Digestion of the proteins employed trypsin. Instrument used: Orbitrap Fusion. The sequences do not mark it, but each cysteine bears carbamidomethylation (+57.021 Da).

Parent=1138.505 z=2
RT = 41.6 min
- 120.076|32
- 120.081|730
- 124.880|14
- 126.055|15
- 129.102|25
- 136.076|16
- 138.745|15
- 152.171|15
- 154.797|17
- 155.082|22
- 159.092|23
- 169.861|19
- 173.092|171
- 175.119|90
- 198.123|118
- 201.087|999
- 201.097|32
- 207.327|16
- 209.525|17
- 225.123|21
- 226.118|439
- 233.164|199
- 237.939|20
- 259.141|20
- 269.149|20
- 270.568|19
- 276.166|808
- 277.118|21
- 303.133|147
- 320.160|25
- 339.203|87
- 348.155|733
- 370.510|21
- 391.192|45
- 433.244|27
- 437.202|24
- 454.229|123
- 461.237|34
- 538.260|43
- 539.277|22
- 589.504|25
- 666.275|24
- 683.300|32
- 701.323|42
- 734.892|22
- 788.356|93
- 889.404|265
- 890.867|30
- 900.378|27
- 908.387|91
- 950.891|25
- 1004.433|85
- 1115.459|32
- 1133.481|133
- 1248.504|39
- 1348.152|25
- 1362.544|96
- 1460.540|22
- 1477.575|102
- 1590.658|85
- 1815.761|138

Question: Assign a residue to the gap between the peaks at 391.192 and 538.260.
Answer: Observed difference: 147.068. Matching residue: phenylalanine (F). Residue mass: 147.068.

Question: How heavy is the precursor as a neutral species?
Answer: First m/z − 1.00728, then × 2: 2274.995 Da.

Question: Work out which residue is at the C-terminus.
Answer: That is arginine (R).

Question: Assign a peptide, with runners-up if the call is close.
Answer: AEFIPQLDNDEDTSYFDTR
Assignment confidence: near certain, 99%
Next best: none close

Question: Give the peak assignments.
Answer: 175.119 [y1], 276.166 [y2], 391.192 [y3], 538.260 [y4], 701.323 [y5], 788.356 [y6], 889.404 [y7], 1004.433 [y8], 1133.481 [y9], 1248.504 [y10], 1362.544 [y11], 1477.575 [y12], 1590.658 [y13], 1815.761 [y15], 908.387 [y15^2], 201.087 [b2], 348.155 [b3], 461.237 [b4], 259.141 [y2-NH3], 1115.459 [y9-H2O], 1460.540 [y12-NH3], 173.092 [a2], 320.160 [a3], 433.244 [a4], 198.123 [int. PQ-CO], 226.118 [int. PQ], 277.118 [int. EF], 339.203 [int. IPQ], 454.229 [int. PQLD], 683.300 [int. PQLDND], 120.081 [imm F], 136.076 [imm Y]

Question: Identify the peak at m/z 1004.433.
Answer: The peak at m/z 1004.433 is assigned to y8, which represents the last 8 residues (DTSYFDTR), charge 1+.

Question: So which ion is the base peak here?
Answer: The peak at m/z 201.087 is b2: the first 2 residues (AE), charge 1+.